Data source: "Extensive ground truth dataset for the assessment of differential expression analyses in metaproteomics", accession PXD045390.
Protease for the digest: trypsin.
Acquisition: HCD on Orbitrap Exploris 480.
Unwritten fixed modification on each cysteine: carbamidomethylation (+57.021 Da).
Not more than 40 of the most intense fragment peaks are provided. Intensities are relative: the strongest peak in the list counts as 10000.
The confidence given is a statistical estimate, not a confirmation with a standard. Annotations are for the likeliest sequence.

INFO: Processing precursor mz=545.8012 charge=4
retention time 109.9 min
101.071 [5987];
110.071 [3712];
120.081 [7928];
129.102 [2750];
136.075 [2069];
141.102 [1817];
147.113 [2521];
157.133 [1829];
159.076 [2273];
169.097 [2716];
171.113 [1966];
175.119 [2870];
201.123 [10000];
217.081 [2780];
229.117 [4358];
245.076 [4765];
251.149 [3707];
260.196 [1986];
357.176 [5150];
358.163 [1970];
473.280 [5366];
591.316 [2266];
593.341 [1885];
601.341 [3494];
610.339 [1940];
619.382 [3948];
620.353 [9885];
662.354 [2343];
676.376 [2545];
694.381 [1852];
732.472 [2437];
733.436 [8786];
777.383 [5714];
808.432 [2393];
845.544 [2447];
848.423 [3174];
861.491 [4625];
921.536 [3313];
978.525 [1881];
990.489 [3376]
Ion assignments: 147.113 [y1] | 260.196 [y2] | 591.316 [y5] | 662.354 [y6] | 777.383 [y7] | 848.423 [y8] | 251.149 [b2] | 610.339 [b11^2] | 129.102 [y1-18] | 601.341 [b11-18^2] | 110.071 [Imm-H]
Assignment: HIVVEKPMALTLADAEAMIK
Match confidence: 0.90
Modified residues: none; Precursor mass error: +0.6 ppm; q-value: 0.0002